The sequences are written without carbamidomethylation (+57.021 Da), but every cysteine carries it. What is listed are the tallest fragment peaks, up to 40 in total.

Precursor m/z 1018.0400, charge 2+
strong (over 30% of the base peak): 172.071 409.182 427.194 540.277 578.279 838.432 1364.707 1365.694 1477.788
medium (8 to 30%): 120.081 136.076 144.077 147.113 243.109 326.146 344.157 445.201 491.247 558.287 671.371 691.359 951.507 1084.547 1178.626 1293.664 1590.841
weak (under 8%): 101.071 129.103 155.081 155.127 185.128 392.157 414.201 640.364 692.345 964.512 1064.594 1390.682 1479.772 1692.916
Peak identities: y1+ +K = 147.113, y4+ +DQT = 491.247, y5+ +S = 578.279, y6+ +L = 691.359, y7+ +F = 838.432, y8+ +I = 951.507, y9+ +I = 1064.594, y10+ +N = 1178.626, y11+ +D = 1293.664, y12+ +A = 1364.707, y13+ +I = 1477.788, b1+ +[Carbamyl]-Q = 172.071, b2+ +A = 243.109, b3+ +T = 344.157, b4+ +T = 445.201, b5+ +I = 558.287, b6+ +I = 671.371, b10+ = 1084.547, y1-H2O+ = 129.103, b3-H2O+ = 326.146, b4-H2O+ = 427.194, b5-H2O+ = 540.277, a1+ = 144.077, IA internal = 185.128, imm(Q) = 101.071, imm(F) = 120.081
Best candidate: [Carbamyl]-QATTIIADNIIFLSDQTK - 99%
Modifications: carbamylation on the N-terminus
Chemical formula: C89H147N23O31
Monoisotopic mass: 2034.0633 Da
Bond coverage: 15 of 17
Source protein: Single-stranded DNA-binding protein, mitochondrial (SSBP1, Q04837)
Position in protein: 128-145
Observed mass: 2034.065 Da
Order not shown by the fragments: D15-T17

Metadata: This sample is of Homo sapiens origin. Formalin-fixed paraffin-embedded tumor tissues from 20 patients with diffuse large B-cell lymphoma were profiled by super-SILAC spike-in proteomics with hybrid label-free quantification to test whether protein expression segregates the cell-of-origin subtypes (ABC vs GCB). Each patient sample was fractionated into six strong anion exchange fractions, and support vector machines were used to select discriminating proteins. Recorded for this sample: material: formalin-fixed paraffin-embedded tumor tissue; clinical group: diffuse large B-cell lymphoma; mixed: patient tumor and super-SILAC cell line standard; extract: tryptic peptides, strong anion exchange fractionation. Digest: trypsin. These are HCD spectra.